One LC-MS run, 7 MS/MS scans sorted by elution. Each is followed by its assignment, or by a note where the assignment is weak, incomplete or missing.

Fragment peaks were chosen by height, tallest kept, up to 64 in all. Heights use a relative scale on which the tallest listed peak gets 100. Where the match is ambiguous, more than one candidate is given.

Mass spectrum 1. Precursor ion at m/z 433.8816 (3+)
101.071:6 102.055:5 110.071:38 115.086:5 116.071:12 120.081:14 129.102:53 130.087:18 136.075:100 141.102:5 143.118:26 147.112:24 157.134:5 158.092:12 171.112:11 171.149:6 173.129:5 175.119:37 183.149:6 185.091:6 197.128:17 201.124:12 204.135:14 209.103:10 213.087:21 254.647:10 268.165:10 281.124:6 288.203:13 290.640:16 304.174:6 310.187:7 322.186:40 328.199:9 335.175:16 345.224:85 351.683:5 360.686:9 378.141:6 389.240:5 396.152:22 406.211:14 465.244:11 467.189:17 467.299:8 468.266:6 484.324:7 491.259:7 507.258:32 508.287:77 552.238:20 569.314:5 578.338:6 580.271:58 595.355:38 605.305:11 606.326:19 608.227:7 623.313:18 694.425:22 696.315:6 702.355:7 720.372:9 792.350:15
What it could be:
#1 LAHE(me)DPDYGLR (strong, 85%)
Error: -2.0 ppm; Matched intensity: 63%; Precursor neutral mass: 1298.623 Da
What each peak is:
110.071 → H immonium
136.075 → Y immonium
143.118 → internal-GL-CO
157.134 → a2
158.092 → y1-NH3
171.112 → internal-GL
175.119 → y1
185.091 → internal-DP-CO
209.103 → internal-AH
213.087 → internal-DP
254.647 → y4++
281.124 → internal-HE(me)
288.203 → y2
290.640 → b5++
304.174 → b3-H2O
322.186 → b3
328.199 → y3-NH3
345.224 → y3
351.683 → y6-H2O++
360.686 → y6++
378.141 → internal-HE(me)D-H2O
396.152 → internal-HE(me)D
465.244 → b4
467.189 → internal-AHE(me)D
491.259 → y4-NH3
508.287 → y4
580.271 → b5
605.305 → y5-H2O
623.313 → y5
702.355 → y6-H2O
720.372 → y6
792.350 → b7

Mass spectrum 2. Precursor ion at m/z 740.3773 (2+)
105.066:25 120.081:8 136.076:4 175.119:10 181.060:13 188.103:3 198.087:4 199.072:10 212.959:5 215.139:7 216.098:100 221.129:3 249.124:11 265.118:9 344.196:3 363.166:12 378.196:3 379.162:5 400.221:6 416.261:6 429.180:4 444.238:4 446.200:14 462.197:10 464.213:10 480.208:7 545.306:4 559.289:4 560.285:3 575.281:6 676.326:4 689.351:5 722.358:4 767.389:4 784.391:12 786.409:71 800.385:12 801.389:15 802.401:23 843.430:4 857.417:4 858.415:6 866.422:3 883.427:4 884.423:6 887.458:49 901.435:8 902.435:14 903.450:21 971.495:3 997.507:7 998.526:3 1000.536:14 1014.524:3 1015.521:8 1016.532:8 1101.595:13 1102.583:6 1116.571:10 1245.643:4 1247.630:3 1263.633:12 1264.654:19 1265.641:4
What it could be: unknown
Precursor neutral mass: 1478.740 Da

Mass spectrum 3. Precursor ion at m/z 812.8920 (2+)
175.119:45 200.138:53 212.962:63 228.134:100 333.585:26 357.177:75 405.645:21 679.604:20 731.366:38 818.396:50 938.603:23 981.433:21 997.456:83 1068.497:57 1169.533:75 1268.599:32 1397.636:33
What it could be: no reliable match
Precursor neutral mass: 1623.769 Da

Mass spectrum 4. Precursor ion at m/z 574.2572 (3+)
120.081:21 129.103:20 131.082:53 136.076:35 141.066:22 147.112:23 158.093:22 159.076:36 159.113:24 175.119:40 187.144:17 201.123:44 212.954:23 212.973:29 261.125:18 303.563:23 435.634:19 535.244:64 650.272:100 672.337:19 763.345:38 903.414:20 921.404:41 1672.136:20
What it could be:
#1 GTDIM(ox)YTGTLDC(pam)WR with an M+2 precursor (strong, 90%)
Matched intensity: 58%; Precursor neutral mass: 1719.750 Da (M+2 peak)
What each peak is:
131.082 → a2
136.076 → Y immonium
141.066 → b2-H2O
158.093 → y1-NH3
159.076 → b2
175.119 → y1
261.125 → internal-IM(ox)
535.244 → y3
650.272 → y4
763.345 → y5
903.414 → y7-H2O

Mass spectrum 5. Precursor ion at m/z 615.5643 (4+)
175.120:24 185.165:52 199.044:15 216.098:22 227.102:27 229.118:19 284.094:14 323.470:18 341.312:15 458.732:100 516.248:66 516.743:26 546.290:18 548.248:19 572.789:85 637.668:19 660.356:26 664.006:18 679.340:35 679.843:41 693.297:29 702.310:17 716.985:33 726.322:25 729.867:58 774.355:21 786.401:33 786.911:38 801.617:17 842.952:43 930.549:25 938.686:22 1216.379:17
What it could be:
#1 AGASFNPELLTNVLDGSPENTRR with an M+1 precursor (strong, 90%)
Matched intensity: 57%; Precursor neutral mass: 2458.228 Da (M+1 peak)
What each peak is:
175.120 → y1
216.098 → internal-TN
227.102 → internal-PE
229.118 → internal-LD
458.732 → y8++
516.248 → y9++
548.248 → b6
572.789 → y10++
637.668 → y17+++
679.340 → y12++
679.843 → y12++ M+1
729.867 → y13++
786.401 → y14++
842.952 → y15++

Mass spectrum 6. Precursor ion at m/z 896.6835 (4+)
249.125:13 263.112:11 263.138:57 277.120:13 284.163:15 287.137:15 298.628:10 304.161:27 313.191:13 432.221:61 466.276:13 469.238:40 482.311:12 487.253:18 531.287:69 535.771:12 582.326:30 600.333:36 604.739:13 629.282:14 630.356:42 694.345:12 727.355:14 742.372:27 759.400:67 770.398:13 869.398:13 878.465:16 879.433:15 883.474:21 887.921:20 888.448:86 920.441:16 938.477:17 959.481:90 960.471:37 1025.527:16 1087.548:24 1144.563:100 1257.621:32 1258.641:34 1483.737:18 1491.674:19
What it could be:
#1 ASGATVLSTLANLEGEETFEASM(ox)LGQAEEVVQER with an M+1 precursor (strong, 85%)
Matched intensity: 66%; Precursor neutral mass: 3582.705 Da (M+1 peak)
What each peak is:
249.125 → internal-TF
277.120 → internal-FE
287.137 → b4
304.161 → y2
432.221 → y3
469.238 → b6-H2O
487.253 → b6
531.287 → y4
582.326 → b7-H2O
600.333 → b7
630.356 → y5
742.372 → y6-NH3
759.400 → y6
770.398 → b9-H2O
883.474 → b10-H2O
888.448 → y7
959.481 → y8
1087.548 → y9
1144.563 → y10
1257.621 → y11

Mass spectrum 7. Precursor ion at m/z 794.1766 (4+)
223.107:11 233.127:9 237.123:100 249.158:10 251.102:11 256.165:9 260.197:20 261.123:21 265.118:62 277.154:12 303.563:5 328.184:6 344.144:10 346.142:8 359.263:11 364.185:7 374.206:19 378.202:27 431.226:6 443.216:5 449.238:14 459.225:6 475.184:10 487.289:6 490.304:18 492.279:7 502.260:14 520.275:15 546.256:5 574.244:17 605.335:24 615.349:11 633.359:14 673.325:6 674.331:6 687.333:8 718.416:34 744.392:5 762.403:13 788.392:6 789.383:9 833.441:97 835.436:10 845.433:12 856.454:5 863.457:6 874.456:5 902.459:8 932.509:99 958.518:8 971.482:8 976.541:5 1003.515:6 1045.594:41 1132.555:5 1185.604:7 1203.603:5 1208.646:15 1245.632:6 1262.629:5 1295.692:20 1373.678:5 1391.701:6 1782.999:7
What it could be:
#1 TYLAALETLDN(deam)GKPYIISYLVDLDMVLK with an M+1 precursor (moderate, 80%)
#2 TYLAALETLDNGKPYIISYLVDLDMVLK with an M+2 precursor (very weak, 10%)
Precursor neutral mass: 3172.677 Da (M+1 peak)
What each peak is (top candidate):
223.107 → internal-SY-CO
233.127 → internal-PY-CO
237.123 → a2
249.158 → internal-YL-CO
251.102 → internal-SY
256.165 → internal-LAA
260.197 → y2
261.123 → internal-PY
265.118 → b2
277.154 → internal-YL
328.184 → internal-LVD
344.144 → internal-LDN(deam)
346.142 → internal-DMV
359.263 → y3
364.185 → internal-ISY
374.206 → internal-PYI
378.202 → b3
431.226 → b4-H2O
443.216 → internal-VDLD
449.238 → b4
459.225 → internal-LDMV
475.184 → internal-DLDM
487.289 → internal-PYII
490.304 → y4
492.279 → a5
502.260 → b5-H2O
520.275 → b5
605.335 → y5
615.349 → b6-H2O
633.359 → b6
718.416 → y6
744.392 → b7-H2O
762.403 → b7
833.441 → y7
845.433 → b8-H2O
863.457 → b8
932.509 → y8
958.518 → b9-H2O
976.541 → b9
1045.594 → y9
1208.646 → y10
1295.692 → y11
1391.701 → b13

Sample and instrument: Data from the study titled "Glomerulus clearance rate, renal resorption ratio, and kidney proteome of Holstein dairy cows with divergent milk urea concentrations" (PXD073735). The biological source of the sample is Bos taurus. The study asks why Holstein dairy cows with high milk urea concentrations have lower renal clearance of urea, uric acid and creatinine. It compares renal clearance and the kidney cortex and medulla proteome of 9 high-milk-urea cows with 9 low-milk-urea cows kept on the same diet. Sample details: strain: German Holstein; material: kidney cortex and medulla; medium: total mixed ration, 15% crude protein. enzyme=trypsin. Instrument of acquisition: Q Exactive HF.